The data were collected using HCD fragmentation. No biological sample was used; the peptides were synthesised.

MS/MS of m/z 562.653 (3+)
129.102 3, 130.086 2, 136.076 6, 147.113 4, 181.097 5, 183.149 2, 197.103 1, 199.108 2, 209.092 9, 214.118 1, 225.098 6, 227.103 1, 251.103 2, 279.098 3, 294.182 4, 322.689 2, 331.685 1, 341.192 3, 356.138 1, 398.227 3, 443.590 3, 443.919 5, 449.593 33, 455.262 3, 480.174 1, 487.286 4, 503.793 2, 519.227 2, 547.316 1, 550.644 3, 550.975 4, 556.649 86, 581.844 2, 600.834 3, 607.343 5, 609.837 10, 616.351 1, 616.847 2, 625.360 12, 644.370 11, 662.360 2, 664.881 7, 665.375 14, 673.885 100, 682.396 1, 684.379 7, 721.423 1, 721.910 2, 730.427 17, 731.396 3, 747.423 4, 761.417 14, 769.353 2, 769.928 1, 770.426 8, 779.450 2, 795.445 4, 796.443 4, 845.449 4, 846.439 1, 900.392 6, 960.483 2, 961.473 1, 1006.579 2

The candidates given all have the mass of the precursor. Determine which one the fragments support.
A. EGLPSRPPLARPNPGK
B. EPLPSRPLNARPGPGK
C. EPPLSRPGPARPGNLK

Pick B, EPLPSRPLNARPGPGK.

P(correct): 99%
Marked peaks:
147.113: y(1)
455.262: y(5)
682.396: y(7)
796.443: y(8)
1006.579: y(10)
503.793: y(10)++
581.844: y(11)++
625.360: y(12)++
673.885: y(13)++
449.593: y(13)+++
730.427: y(14)++
487.286: y(14)+++
227.103: b(2)
616.351: b(11)++
664.881: b(12)++
770.426: b(15)++
129.102: y(1)-H2O
130.086: y(1)-NH3
665.375: y(7)-NH3
616.847: y(12)-NH3++
721.423: y(14)-H2O++
721.910: y(14)-NH3++
209.092: b(2)-H2O
662.360: b(6)-H2O
331.685: b(6)-H2O++
607.343: b(11)-H2O++
684.379: b(13)-H2O++
761.417: b(15)-H2O++
199.108: a(2)
556.649: parent-H2O+++
341.192: int(PSR)